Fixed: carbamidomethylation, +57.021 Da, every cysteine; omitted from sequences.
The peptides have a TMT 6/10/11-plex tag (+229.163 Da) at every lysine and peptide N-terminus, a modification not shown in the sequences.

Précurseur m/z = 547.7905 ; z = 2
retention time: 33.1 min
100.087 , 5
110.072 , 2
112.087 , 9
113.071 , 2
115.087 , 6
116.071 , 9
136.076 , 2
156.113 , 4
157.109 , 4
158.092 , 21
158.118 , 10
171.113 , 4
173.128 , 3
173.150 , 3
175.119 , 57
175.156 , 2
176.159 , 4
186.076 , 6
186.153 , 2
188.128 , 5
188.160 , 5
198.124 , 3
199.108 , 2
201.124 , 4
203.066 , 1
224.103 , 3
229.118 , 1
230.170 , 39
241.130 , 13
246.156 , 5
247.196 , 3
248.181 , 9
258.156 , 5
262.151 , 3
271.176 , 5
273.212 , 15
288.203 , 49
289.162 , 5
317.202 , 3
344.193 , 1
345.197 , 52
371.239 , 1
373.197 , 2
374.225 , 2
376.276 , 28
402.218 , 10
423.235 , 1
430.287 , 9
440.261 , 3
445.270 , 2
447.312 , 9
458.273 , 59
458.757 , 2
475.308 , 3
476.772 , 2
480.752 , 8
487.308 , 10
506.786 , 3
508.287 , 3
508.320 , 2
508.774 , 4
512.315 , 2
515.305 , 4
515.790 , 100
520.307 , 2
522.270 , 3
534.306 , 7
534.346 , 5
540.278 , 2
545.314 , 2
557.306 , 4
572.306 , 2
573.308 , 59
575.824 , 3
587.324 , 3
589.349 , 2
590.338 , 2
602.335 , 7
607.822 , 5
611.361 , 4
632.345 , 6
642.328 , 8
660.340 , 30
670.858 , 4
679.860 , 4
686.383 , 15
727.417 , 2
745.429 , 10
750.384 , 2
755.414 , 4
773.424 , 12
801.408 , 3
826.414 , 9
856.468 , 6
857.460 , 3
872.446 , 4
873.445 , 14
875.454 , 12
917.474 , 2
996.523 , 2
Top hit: DIDSLM[Oxidation]R
ID confidence: confident, 98%
Modified residues: oxidation on M6
Chemical formula: C42[13C]4H80N11[15N]O16S
Theoretical neutral mass: 1093.5641 Da
Precursor error: +2.2 ppm
Bond coverage: 5 of 6
Source protein: Phospholipid-transporting ATPase IA (Atp8a1, P70704)
Location: 208-214
Neutral mass: 1093.566 Da
Labelled peaks: 175.119 = y1 | 522.270 = y4 | 750.384 = y6 | 345.197 = b1 | 573.308 = b3 | 660.340 = b4 | 773.424 = b5 | 157.109 = y1-H2O | 158.092 = y1-NH3 | 258.156 = y2-CH4SO | 371.239 = y3-CH4SO | 458.273 = y4-CH4SO | 686.383 = y6-CH4SO | 642.328 = b4-H2O | 755.414 = b5-H2O | 317.202 = a1 | 430.287 = a2 | 545.314 = a3 | 632.345 = a4 | 745.429 = a5 | 515.790 = precursor-CH4SO²⁺ | 112.087 = Imm-R-NH3 | 230.170 = whole tag

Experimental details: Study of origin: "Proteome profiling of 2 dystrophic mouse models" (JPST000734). Biological source: Mus musculus. Proteolysis: trypsin. The fragmentation method was HCD, and the measurements were made on Q Exactive.